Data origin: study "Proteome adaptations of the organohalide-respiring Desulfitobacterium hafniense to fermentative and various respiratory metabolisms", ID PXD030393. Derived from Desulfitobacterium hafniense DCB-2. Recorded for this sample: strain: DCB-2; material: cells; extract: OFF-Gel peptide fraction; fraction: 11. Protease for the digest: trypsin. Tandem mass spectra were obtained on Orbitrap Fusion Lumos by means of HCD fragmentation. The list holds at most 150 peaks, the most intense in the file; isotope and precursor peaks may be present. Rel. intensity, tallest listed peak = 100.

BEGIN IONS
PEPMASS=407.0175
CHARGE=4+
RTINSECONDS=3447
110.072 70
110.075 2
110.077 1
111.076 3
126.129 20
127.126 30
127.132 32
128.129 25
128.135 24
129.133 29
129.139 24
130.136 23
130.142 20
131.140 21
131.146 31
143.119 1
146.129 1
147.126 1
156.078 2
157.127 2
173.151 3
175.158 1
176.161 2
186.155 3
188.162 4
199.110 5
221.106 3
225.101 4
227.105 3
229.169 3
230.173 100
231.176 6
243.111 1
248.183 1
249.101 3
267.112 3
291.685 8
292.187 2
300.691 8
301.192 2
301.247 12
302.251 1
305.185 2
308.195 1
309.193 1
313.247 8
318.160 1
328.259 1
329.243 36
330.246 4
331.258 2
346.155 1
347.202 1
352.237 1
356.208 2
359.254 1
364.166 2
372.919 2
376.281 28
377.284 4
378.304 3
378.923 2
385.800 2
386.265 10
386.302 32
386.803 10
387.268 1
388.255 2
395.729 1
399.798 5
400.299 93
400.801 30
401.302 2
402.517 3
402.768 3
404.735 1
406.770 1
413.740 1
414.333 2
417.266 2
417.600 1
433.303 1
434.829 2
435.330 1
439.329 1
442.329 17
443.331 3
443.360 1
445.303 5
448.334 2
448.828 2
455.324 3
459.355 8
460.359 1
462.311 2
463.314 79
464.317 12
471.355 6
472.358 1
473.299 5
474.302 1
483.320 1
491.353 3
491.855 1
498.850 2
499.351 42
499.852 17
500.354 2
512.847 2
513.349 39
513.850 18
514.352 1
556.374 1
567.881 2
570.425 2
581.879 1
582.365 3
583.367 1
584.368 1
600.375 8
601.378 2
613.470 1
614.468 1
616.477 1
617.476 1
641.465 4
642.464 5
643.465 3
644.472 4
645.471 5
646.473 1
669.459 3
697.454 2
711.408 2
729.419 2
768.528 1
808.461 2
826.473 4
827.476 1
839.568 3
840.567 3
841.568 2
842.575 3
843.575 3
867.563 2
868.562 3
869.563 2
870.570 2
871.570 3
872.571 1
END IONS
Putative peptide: (tmt)-VLK(tmt)PEHSK(tmt)
Assignment confidence: firm
Mods: a TMT 6/10/11-plex tag on the N-terminus, a TMT 6/10/11-plex tag on K3 and a TMT 6/10/11-plex tag on K8
Chemical formula: C66[13C]12H132N15[15N]3O18
Theoretical neutral mass: 1624.0281 Da
Precursor error: +7.9 ppm
Species: Desulfitobacterium hafniense
Stretches of unproven order: none
What each peak is:
y1 376.281
y2 463.314
y3 600.375
y3^2 300.691
y4 729.419
y5 826.473
y5^2 413.740
b1 329.243
b2 442.329
b3^2 400.299
b4^2 448.828
b5^2 513.349
b6^2 581.879
b6^3 388.255
b7^3 417.266
y1-17 359.254
y2-18 445.303
y3-18 582.365
y3-18^2 291.685
y4-18 711.408
y4-18^2 356.208
y5-18 808.461
y5-18^2 404.735
a1 301.247
a2 414.333
prec-18^4 402.517
prec-17^4 402.768
int(PE-28) 199.110
int(HS) 225.101
int(PE) 227.105
int(EH-18) 249.101
int(EH) 267.112
int(PEH-18) 346.155
int(PEH) 364.166
int(LK(tmt)-28) 443.360
int(K(tmt)P) 455.324
int(LK(tmt)) 471.355
int(K(tmt)PE) 584.368
int(LK(tmt)PE) 697.454
imm. H 110.072
intact tag 230.173
tag reporter 126.129
tag reporter 127.126
tag reporter 127.132
tag reporter 128.129
tag reporter 128.135
tag reporter 129.133
tag reporter 129.139
tag reporter 130.136
tag reporter 130.142
tag reporter 131.140
tag reporter 131.146
imm. H+i 111.076
intact tag+i 231.176
y3-18^2+i 292.187
y3^2+i 301.192
a1+i 302.251
b1+i 330.246
y1+i 377.284
b3^2+i 400.801
b3^2+2i 401.302
b7^3+i 417.600
b2+i 443.331
y2+i 464.317
int(LK(tmt))+i 472.358
b5^2+i 513.850
b5^2+2i 514.352
y3-18+i 583.367
y3+i 601.378
y5+i 827.476